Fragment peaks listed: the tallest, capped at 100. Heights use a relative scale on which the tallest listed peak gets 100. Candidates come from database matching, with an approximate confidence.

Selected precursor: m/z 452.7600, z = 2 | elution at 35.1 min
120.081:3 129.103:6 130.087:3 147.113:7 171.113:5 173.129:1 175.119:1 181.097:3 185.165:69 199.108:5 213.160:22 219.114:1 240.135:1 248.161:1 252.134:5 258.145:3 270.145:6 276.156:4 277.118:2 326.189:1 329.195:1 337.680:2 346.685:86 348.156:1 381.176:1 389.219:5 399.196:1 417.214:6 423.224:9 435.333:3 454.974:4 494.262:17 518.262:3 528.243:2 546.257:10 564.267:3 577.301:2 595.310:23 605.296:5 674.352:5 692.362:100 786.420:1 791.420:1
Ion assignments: immonium F 120.081, y1-H2O 129.103, y1-NH3 130.087, y1 147.113, int(PT-CO) 171.113, int(PT-H2O) 181.097, a2 185.165, int(PT) 199.108, b2 213.160, int(AF) 219.114, int(PTA-H2O) 252.134, y2-H2O 258.145, int(PTA) 270.145, y2 276.156, int(FE) 277.118, y6-H2O++ 337.680, y6++ 346.685, int(AFE) 348.156, int(PTAF) 417.214, y3 423.224, y4 494.262, int(PTAFE) 546.257, y5-H2O 577.301, y5 595.310, y6-H2O 674.352, y6 692.362
Peptide candidates:
1. LVPTAFEK, 99%
Molecular formula: C43H69N9O12
Calculated mass: 903.5066 Da
Error: -1.2 ppm
Matched intensity: 92%

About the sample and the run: Species: Homo sapiens. Proteolysis was carried out with trypsin. The spectra were recorded with HCD fragmentation.